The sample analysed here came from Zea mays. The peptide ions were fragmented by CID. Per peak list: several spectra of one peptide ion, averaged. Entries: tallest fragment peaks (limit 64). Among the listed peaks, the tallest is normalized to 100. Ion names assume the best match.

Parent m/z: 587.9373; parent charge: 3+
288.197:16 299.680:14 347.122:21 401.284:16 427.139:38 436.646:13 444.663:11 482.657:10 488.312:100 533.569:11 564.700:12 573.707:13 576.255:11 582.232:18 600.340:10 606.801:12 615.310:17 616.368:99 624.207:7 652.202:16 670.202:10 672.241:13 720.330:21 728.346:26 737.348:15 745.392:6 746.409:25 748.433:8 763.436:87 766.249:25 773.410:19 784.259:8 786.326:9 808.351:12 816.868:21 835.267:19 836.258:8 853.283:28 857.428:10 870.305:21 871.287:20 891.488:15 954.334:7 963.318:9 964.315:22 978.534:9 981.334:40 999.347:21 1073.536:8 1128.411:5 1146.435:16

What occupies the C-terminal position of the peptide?
Arginine, written R.

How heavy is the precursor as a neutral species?
The m/z less the proton mass (1.00728), all multiplied by 3, is 1760.790 Da.

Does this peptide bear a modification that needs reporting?
Yes. Present: carbamidomethylation on C2.

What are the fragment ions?
288.197 [y2], 299.680 [y5-H2O(2+)], 401.284 [y3], 427.139 [b7-H2O(2+)], 488.312 [y4], 564.700 [b9-H2O(2+)], 573.707 [b9(2+)], 606.801 [y10-NH3(2+)], 615.310 [y10(2+)], 616.368 [y5], 652.202 [b5-H2O], 670.202 [b5], 672.241 [b11-H2O(2+)], 728.346 [y12-NH3(2+)], 746.409 [y6-NH3], 763.436 [y6], 766.249 [b6-H2O], 784.259 [b6], 808.351 [y13-NH3(2+)], 816.868 [y13(2+)], 853.283 [b7-H2O], 871.287 [b7], 891.488 [y7], 978.534 [y8], 981.334 [b8-H2O], 999.347 [b8], 1128.411 [b9-H2O], 1146.435 [b9]

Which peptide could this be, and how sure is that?
EC[Carbamidomethyl]NEHNSQFQSLIR
Reliability: 99%

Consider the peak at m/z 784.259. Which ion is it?
The peak at m/z 784.259 belongs to b6, i.e. the first 6 residues (ECNEHN), charge 1+.

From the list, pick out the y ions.
y2, y3, y4, y5, y6, y7, y8, y10 and y13.